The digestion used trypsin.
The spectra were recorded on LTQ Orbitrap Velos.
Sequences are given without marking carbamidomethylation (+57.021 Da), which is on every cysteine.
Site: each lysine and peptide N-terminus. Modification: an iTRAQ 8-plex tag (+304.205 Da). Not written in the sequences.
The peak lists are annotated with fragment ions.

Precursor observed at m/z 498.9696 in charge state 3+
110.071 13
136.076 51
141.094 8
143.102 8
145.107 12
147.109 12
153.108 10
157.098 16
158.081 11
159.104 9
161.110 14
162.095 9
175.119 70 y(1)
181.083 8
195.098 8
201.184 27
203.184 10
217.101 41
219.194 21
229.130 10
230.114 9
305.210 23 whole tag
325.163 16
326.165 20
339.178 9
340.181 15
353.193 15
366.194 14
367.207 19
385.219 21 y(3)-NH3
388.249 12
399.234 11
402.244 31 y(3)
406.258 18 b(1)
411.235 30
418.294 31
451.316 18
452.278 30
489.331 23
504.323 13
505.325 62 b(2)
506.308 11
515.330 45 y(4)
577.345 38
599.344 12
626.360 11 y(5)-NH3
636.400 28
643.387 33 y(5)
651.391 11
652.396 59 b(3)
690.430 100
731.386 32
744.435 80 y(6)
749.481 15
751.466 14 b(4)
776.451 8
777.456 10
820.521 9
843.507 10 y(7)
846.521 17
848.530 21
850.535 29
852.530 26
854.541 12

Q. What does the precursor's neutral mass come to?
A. 1493.887 Da, the result of (m/z minus 1.00728) times 3.

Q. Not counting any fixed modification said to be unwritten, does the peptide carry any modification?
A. No modifications to list.

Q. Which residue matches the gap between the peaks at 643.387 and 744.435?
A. A gap of 101.048 fits threonine (T), residue mass 101.048.

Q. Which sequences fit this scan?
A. TVFVTQLVQR [secure, 99%]